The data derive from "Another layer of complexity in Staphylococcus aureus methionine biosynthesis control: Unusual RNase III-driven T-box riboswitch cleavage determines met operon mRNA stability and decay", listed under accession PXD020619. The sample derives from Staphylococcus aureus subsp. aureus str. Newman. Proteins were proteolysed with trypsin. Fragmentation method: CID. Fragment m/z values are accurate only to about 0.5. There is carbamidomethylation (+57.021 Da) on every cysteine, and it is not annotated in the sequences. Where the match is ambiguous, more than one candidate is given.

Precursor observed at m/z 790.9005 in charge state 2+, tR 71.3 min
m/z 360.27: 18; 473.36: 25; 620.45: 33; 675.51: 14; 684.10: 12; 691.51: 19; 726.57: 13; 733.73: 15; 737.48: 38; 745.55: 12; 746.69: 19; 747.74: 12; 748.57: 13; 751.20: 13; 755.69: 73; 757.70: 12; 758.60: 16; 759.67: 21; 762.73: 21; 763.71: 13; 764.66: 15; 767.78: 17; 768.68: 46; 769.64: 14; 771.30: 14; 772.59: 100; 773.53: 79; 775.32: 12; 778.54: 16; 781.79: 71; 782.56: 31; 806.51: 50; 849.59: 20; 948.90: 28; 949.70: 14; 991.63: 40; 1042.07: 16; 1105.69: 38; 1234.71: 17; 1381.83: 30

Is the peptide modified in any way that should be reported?
No, nothing to report.

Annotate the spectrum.
y3: 360.27
y4: 473.36
y5: 620.45
y6: 806.51
y8: 991.63
y9: 1105.69
y10: 1234.71
y11: 1381.83
y11(2+): 691.51
y12(2+): 755.69
b11(2+): 675.51
y12-18(2+): 746.69
precursor-18(2+): 781.79

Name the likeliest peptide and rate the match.
1. AKFENGQWFIQGR (99%)

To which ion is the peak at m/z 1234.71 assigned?
m/z 1234.71 is labelled y10, which refers to the last 10 residues (ENGQWFIQGR), charge 1+.

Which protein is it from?
D-alanine--D-alanyl carrier protein ligase (dltA, A6QFE3), residues 367 to 379.